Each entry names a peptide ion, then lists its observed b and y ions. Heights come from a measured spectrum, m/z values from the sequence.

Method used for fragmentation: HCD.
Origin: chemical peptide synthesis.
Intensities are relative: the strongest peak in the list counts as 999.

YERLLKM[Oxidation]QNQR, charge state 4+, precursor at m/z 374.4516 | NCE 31
-----
175.119  999 y(1)
273.143  64 y(4)²⁺
293.113  32 b(2)
303.178  709 y(2)
346.661  64 y(5)²⁺
401.564  193 y(9)³⁺
410.708  193 y(6)²⁺
444.579  967 y(10)³⁺
449.214  161 b(3)
467.250  97 y(7)²⁺
475.760  64 b(7)²⁺
539.789  64 b(8)²⁺
545.279  483 y(4)
562.298  97 b(4)
675.382  64 b(5)
692.314  97 y(5)
803.477  32 b(6)
-----

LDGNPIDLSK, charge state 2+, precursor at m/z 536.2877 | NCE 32
-----
147.113  80 y(1)
229.118  370 b(2)
234.145  110 y(2)
286.140  100 b(3)
336.700  180 y(6)²⁺
347.229  140 y(3)
400.183  90 b(4)
462.256  200 y(4)
497.235  30 b(5)
575.340  70 y(5)
610.320  40 b(6)
672.393  999 y(6)
725.346  20 b(7)
786.436  70 y(7)
838.430  10 b(8)
843.457  440 y(8)
958.484  320 y(9)
-----

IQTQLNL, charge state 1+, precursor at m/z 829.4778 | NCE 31
-----
242.150  999 b(2)
246.145  110 y(2)
343.198  599 b(3)
359.229  160 y(3)
471.256  390 b(4)
487.287  80 y(4)
584.340  230 b(5)
588.335  50 y(5)
698.383  50 b(6)
-----

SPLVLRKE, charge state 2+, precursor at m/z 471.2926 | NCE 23
-----
148.060  60 y(1)
185.092  390 b(2)
276.155  90 y(2)
298.176  519 b(3)
379.250  519 y(6)²⁺
397.245  310 b(4)
397.766  220 b(7)²⁺
427.777  999 y(7)²⁺
432.257  170 y(3)
510.329  60 b(5)
545.341  929 y(4)
644.409  899 y(5)
666.430  110 b(6)
757.493  719 y(6)
794.525  80 b(7)
854.546  30 y(7)
-----

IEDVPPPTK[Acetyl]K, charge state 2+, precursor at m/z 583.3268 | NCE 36
-----
147.113  40 y(1)
243.134  290 b(2)
306.689  60 y(5)²⁺
317.218  80 y(2)
355.216  90 y(6)²⁺
358.161  659 b(3)
418.266  40 y(3)
515.319  240 y(4)
612.372  599 y(5)
709.424  999 y(6)
808.493  30 y(7)
923.520  40 y(8)
1052.562  20 y(9)
-----

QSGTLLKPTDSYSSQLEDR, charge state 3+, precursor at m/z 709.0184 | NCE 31
-----
175.119  320 y(1)
216.098  180 b(2)
273.119  50 b(3)
290.146  240 y(2)
330.669  20 y(5)²⁺
374.167  40 b(4)
419.188  260 y(3)
487.251  10 b(5)
532.273  460 y(4)
600.335  40 b(6)
646.330  10 b(12)²⁺
660.331  240 y(5)
699.313  290 y(12)²⁺
733.362  10 b(14)²⁺
747.363  599 y(6)
763.360  210 y(13)²⁺
819.902  60 y(14)²⁺
834.395  999 y(7)
876.444  20 y(15)²⁺
926.968  20 y(16)²⁺
955.479  120 y(17)²⁺
997.458  210 y(8)
998.995  70 y(18)²⁺
1084.491  220 y(9)
1128.589  20 b(11)
1199.517  140 y(10)
1300.565  90 y(11)
1397.618  490 y(12)
1525.713  40 y(13)
-----

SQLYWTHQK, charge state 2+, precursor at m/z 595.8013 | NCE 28
-----
147.113  50 y(1)
216.098  999 b(2)
275.171  90 y(2)
329.182  350 b(3)
412.230  150 y(3)
431.714  30 y(6)²⁺
488.256  120 y(7)²⁺
492.245  50 b(4)
513.278  230 y(4)
552.285  30 y(8)²⁺
678.325  20 b(5)
699.357  450 y(5)
779.372  10 b(6)
862.421  689 y(6)
916.431  20 b(7)
975.505  689 y(7)
1044.490  30 b(8)
-----

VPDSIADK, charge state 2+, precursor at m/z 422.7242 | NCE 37
-----
147.113  460 y(1)
197.128  60 b(2)
262.140  589 y(2)
312.155  10 b(3)
333.177  879 y(3)
373.190  509 y(7)²⁺
446.261  180 y(4)
533.293  639 y(5)
648.320  999 y(6)
745.373  340 y(7)
-----

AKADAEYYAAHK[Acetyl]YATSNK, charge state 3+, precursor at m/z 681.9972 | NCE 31
-----
147.113  120 y(1)
200.139  250 b(2)
261.156  90 y(2)
271.176  70 b(3)
348.188  100 y(3)
386.203  40 b(4)
449.235  80 y(4)
495.754  130 y(8)²⁺
520.273  110 y(5)
566.791  30 y(10)²⁺
648.323  130 y(11)²⁺
683.336  160 y(6)
729.854  200 y(12)²⁺
749.346  80 b(7)
762.859  110 b(13)²⁺
794.376  110 y(13)²⁺
798.378  70 b(14)²⁺
829.894  250 y(14)²⁺
853.441  200 y(7)
887.408  260 y(15)²⁺
922.926  999 y(16)²⁺
983.447  30 b(9)
990.500  210 y(8)
1054.484  70 b(10)
1061.537  140 y(9)
1132.575  210 y(10)
1191.543  30 b(11)
1295.638  120 y(11)
1458.701  40 y(12)
-----

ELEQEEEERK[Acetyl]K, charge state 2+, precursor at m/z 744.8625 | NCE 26
-----
147.113  120 y(1)
243.134  270 b(2)
317.218  140 y(2)
372.177  130 b(3)
473.319  200 y(3)
559.278  450 y(8)²⁺
602.362  240 y(4)
623.799  999 y(9)²⁺
629.278  110 b(5)
671.810  60 b(10)²⁺
680.341  569 y(10)²⁺
731.405  290 y(5)
860.447  529 y(6)
989.490  589 y(7)
1117.548  410 y(8)
1172.507  60 b(9)
1246.591  330 y(9)
1342.612  140 b(10)
-----

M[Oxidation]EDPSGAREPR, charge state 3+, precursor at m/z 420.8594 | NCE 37
-----
175.119  150 y(1)
272.172  839 y(2)
277.085  20 b(2)
314.680  10 y(5)²⁺
343.191  70 y(6)²⁺
386.707  120 y(7)²⁺
392.112  10 b(3)
401.214  30 y(3)
435.233  999 y(8)²⁺
492.746  30 y(9)²⁺
557.268  10 y(10)²⁺
772.406  10 y(7)
-----